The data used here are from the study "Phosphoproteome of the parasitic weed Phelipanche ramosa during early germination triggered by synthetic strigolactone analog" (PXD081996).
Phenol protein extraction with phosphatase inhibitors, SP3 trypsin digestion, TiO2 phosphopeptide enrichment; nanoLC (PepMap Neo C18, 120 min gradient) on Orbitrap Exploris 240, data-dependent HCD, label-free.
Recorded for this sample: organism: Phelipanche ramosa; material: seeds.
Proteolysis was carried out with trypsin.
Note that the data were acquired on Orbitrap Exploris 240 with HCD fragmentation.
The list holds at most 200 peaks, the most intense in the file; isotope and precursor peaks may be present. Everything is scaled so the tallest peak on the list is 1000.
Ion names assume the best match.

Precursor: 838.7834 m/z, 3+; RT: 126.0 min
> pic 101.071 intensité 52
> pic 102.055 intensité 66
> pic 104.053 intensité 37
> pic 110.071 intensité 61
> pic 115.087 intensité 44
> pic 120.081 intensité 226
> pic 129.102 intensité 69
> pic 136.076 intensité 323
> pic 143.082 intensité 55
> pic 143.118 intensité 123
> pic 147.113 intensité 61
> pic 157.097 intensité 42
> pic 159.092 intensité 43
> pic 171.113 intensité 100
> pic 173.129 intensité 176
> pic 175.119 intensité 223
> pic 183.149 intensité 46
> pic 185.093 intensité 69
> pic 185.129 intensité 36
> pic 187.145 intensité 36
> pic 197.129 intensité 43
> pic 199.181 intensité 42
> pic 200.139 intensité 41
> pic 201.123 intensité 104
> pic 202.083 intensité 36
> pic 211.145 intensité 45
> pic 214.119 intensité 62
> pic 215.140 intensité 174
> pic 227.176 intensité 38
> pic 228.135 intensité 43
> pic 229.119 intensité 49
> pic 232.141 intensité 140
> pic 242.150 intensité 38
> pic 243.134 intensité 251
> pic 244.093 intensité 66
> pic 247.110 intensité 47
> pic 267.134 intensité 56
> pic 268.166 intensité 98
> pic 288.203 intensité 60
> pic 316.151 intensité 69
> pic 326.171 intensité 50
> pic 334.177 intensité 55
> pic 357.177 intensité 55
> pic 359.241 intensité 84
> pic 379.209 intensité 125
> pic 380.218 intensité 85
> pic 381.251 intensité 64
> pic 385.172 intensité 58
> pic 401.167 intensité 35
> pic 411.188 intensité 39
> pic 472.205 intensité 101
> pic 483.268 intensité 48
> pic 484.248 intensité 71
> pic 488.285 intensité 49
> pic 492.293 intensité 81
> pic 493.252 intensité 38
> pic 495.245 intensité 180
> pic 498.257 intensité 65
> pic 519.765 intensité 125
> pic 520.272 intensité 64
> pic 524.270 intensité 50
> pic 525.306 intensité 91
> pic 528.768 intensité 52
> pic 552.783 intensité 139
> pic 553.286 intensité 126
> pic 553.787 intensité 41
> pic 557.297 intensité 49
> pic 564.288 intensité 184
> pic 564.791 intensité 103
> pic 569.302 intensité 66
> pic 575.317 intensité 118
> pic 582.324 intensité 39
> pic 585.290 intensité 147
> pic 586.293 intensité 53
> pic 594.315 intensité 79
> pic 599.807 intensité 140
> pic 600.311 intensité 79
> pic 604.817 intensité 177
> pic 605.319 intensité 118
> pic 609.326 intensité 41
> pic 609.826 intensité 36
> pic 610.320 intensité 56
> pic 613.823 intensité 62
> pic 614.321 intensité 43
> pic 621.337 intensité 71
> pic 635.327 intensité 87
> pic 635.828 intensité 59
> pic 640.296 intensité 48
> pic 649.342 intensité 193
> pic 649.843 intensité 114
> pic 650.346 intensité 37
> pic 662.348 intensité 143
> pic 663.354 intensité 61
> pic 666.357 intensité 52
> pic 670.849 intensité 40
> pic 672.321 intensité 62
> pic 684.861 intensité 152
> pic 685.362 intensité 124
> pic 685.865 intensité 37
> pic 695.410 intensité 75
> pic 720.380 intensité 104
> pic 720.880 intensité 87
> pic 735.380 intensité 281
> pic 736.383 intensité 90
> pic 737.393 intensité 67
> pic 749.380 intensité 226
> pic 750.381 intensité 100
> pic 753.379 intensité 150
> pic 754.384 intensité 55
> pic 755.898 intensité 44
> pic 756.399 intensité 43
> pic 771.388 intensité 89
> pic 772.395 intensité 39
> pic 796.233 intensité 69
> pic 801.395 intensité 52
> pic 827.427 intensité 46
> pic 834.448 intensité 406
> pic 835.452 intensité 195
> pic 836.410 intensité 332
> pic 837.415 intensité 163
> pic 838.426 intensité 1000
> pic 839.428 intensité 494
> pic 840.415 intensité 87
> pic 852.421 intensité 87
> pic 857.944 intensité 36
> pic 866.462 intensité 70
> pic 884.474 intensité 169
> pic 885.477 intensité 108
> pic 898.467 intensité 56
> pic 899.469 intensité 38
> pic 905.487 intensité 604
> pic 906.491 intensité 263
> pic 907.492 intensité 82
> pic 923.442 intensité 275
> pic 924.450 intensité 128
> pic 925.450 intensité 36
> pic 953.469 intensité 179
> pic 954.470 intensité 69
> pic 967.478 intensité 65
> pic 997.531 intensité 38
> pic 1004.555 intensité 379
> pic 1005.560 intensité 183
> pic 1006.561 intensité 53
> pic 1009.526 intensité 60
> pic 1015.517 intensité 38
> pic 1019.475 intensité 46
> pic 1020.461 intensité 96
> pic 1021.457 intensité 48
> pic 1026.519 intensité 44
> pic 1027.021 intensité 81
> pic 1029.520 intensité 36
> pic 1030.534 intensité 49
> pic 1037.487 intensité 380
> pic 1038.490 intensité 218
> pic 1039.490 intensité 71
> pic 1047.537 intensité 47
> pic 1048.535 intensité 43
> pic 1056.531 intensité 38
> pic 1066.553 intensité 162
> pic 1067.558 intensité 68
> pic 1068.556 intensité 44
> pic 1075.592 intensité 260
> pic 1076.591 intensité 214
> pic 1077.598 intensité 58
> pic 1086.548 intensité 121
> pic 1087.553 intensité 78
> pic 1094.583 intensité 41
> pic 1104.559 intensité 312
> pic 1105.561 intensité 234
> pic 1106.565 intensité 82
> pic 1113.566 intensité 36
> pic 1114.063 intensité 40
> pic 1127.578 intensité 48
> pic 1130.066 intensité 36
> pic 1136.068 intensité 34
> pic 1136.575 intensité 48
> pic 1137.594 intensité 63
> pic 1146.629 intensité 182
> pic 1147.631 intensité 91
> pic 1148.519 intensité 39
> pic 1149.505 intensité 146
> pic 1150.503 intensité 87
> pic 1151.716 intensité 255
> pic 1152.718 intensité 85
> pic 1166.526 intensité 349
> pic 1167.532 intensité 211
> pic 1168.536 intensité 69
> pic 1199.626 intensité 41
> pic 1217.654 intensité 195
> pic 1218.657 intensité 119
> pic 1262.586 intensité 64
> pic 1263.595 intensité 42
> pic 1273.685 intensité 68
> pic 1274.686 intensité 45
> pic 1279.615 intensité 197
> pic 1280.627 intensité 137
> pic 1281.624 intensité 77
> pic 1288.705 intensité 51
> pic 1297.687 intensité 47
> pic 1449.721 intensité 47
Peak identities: 102.055 is E immonium | 120.081 is F immonium | 143.118 is a2 | 171.113 is b2 | 175.119 is y1 | 202.083 is internal-GSG | 214.119 is internal-AAA | 228.135 is internal-GLG | 232.141 is y2 | 242.150 is internal-AAV | 268.166 is b3 | 357.177 is internal-NEI | 379.209 is y3 | 381.251 is b4 | 492.293 is y4 | 525.306 is b6 | 582.324 is b7 | 621.337 is y5 | 695.410 is b8 | 735.380 is y6 | 736.383 is y6+i | 737.393 is y6+2i | 834.448 is y7 | 835.452 is y7+i | 905.487 is y8 | 906.491 is y8+i | 907.492 is y8+2i | 997.531 is b12 | 1004.555 is y9 | 1005.560 is y9+i | 1006.561 is y9+2i | 1030.534 is y23-NH3²⁺ | 1075.592 is y10 | 1076.591 is y10+i | 1077.598 is y10+2i | 1137.594 is b14-H2O | 1146.629 is y11 | 1147.631 is y11+i | 1288.705 is y13 | 1297.687 is b16
Plausible peptides: {"GLPLGSGLGSSAASAAAAAVAVNEIFGR": 0.50, "GLPLGSGLGSSAASAAAAAVAVNELFGR": 0.50}
The I/L forms fit the peaks equally well.